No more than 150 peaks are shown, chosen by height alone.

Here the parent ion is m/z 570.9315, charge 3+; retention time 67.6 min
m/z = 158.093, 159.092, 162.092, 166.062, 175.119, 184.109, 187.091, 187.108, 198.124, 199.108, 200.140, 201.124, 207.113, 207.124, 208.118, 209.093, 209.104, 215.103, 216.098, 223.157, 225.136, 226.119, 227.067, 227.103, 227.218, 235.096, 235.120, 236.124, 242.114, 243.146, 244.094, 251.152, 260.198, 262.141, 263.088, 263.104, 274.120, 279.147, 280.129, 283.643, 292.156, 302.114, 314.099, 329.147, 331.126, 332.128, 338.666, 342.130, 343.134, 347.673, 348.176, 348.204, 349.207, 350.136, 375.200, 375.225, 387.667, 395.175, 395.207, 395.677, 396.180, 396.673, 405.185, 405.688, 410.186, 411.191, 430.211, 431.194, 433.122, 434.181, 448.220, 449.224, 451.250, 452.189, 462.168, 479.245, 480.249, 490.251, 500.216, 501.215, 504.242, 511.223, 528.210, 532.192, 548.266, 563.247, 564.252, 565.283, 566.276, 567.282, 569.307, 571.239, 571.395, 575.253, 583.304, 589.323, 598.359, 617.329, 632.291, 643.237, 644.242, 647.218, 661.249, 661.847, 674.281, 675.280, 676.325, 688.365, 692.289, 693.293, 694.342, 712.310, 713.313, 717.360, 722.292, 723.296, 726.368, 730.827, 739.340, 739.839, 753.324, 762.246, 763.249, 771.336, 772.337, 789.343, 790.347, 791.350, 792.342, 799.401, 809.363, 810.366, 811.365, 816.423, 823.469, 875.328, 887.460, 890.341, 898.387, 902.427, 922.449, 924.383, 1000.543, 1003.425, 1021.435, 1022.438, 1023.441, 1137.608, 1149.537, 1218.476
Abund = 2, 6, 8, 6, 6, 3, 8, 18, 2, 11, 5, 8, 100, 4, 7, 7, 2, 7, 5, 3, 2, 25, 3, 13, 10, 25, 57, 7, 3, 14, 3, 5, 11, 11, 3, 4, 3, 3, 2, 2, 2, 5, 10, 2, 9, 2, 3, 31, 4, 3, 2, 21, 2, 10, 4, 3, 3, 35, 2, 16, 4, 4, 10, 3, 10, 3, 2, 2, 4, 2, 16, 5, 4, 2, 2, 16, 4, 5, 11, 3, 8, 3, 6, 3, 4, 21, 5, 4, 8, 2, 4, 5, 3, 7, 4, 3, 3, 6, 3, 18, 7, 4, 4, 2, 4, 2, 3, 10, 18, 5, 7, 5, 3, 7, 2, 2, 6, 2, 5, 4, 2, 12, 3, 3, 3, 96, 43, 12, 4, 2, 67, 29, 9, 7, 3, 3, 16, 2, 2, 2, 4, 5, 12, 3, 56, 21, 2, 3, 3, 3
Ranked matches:
  PHLMSQDIPEDWDK, almost certain
Backbone bonds with an ion: 11 of 13 | Residues whose order the peaks leave open: P1-H2, D13-K14
Ions assigned: 159.09 imm(W), 199.11 internal-PE-CO, 207.12 a2, 209.09 internal-PE-H2O, 216.10 y3-NH3²⁺, 223.16 internal-HL-CO, 227.10 internal-PE, 235.12 b2, 236.12 b2 M+1, 244.09 internal-QD, 251.15 internal-HL, 262.14 y2, 274.12 internal-DW-CO, 283.64 b5²⁺, 302.11 internal-DW, 331.13 internal-SQD, 332.13 internal-SQD M+1, 338.67 b6-H2O²⁺, 342.13 internal-PED, 343.13 internal-PED M+1, 347.67 b6²⁺, 348.18 b6²⁺ M+1, 348.20 b3, 349.21 b3 M+1, 395.18 y6²⁺, 395.68 y6²⁺ M+1, 396.18 y6²⁺ M+2, 396.67 b7-NH3²⁺, 405.19 b7²⁺, 405.69 b7²⁺ M+1, 430.21 y3-H2O, 431.19 y3-NH3, 448.22 y3, 449.22 y3 M+1, 451.25 a4, 462.17 internal-MSQD, 479.25 b4, 480.25 b4 M+1, 528.21 internal-PEDW, 548.27 b5-H2O, 563.25 y4, 564.25 y4 M+1, 566.28 b5, 567.28 b5 M+1, 632.29 b11²⁺, 643.24 internal-PEDWD, 644.24 internal-PEDWD M+1, 674.28 y5-H2O, 675.28 y5-H2O M+1, 676.33 b6-H2O, 692.29 y5, 693.29 y5 M+1, 694.34 b6, 771.34 y6-H2O, 772.34 y6-H2O M+1, 789.34 y6, 790.35 y6 M+1, 791.35 y6 M+2, 792.34 b7-NH3, 809.36 b7, 810.37 b7 M+1, 811.37 b7 M+2, 902.43 y7, 922.45 b8

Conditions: The origin of the sample is Danio rerio. Proteins were digested with trypsin. Fragmented using HCD.